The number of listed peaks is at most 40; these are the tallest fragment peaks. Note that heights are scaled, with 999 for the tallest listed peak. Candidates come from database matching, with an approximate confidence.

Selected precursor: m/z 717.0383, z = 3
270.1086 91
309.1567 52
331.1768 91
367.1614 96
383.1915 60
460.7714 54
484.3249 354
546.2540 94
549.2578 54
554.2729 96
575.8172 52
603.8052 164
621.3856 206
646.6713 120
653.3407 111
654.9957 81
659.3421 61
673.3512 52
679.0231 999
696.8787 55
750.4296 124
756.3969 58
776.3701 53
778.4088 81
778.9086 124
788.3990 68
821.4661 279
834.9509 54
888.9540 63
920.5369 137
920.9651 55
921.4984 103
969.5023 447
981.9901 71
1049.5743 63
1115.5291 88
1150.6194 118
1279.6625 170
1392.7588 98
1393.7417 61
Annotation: 484.3249 y4, 621.3856 y5 +H, 750.4296 y6 +E, 821.4661 y7 +A, 920.5369 y8 +V, 460.7714 y8^2+, 1049.5743 y9 +E, 1150.6194 y10 +T, 575.8172 y10^2+, 1279.6625 y11 +E, 1392.7588 y12 +I, 696.8787 y12^2+, 778.4088 y13^2+ +Y, 834.9509 y14^2+ +L, 920.9651 y16^2+ +GD, 969.5023 y17^2+ +P, 646.6713 y17^3+, 679.0231 y18^3+ +P, 309.1567 b4, 270.1086 internal PGD, 367.1614 internal PPGD, 383.1915 internal PGDL, 546.2540 internal PGDLY, 659.3421 internal PGDLYI, 778.9086 y13^2+ isotope
Proposed peptide: GGPPGDLYIETEVAEHPLVR
Est. probability: 99%
Also possible: nothing close
Matched intensity: 77% | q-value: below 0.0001 | Protein's organism: Myxococcus xanthus | Order not fixed by the main ion series: G5-D6, P17-R20

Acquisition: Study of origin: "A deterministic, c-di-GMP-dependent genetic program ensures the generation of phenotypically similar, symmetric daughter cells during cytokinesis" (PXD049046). The analysed material came from Myxococcus xanthus. Experimental condition: material: cells; treatment: biotin 100 µM and cephalexin 35 µg/ml; time: 4 h; medium: 1% CTT liquid medium; extract: streptavidin enrichment of biotinylated proteins, on-bead tryptic digest. Protease: trypsin. Instrument: Orbitrap Exploris 480, HCD.